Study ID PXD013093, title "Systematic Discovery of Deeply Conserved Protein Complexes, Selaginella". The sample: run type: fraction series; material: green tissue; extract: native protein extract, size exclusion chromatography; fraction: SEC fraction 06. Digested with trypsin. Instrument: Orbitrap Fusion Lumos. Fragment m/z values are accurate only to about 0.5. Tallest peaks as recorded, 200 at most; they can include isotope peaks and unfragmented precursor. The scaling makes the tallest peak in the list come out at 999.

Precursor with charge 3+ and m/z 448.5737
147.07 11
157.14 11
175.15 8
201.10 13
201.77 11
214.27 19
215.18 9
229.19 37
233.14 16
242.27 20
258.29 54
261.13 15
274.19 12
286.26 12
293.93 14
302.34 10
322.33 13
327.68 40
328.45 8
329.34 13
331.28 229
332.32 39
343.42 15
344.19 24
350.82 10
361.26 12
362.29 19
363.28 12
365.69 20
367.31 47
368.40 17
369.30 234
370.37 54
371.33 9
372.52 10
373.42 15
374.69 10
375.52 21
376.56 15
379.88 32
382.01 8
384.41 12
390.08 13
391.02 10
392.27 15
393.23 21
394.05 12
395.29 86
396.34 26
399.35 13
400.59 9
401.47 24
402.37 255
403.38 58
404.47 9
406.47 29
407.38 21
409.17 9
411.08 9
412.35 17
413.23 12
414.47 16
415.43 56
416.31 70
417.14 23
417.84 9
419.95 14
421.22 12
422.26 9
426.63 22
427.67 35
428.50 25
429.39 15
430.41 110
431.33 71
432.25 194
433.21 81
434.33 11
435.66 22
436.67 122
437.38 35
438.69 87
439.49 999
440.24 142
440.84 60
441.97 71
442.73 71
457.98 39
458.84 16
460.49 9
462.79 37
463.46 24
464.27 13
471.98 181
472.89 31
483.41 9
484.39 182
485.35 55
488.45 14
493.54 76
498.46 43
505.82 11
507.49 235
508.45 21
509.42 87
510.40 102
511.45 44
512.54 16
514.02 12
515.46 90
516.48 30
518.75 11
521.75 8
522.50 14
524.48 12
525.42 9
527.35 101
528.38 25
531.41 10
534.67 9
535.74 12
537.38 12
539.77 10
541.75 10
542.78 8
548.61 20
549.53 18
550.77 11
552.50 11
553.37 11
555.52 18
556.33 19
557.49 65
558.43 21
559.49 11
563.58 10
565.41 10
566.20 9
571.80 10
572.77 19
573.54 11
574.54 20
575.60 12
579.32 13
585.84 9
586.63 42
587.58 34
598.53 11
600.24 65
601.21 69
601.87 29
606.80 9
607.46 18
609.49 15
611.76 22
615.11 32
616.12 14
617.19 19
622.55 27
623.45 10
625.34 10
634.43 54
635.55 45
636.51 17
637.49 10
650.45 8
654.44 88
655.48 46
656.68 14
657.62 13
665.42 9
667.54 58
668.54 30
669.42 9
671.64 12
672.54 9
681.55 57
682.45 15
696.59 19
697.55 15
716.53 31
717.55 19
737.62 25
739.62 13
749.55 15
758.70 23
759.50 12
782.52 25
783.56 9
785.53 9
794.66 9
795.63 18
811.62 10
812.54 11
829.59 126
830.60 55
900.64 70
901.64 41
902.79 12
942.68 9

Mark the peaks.
331.28: y3 +GVR
402.37: y4 +A
515.46: y5 +I
829.59: b7
471.98: b8^2 +I
507.49: b9^2 +A
403.38: y4 iso1
516.48: y5 iso1
830.60: b7 iso1

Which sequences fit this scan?
INHEYTAIAGVR
ID confidence: confident, 98%

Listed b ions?
b7, b8 and b9.

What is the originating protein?
RNA polymerase alpha chain (rpoA, C7B2H8), residues 70 to 81.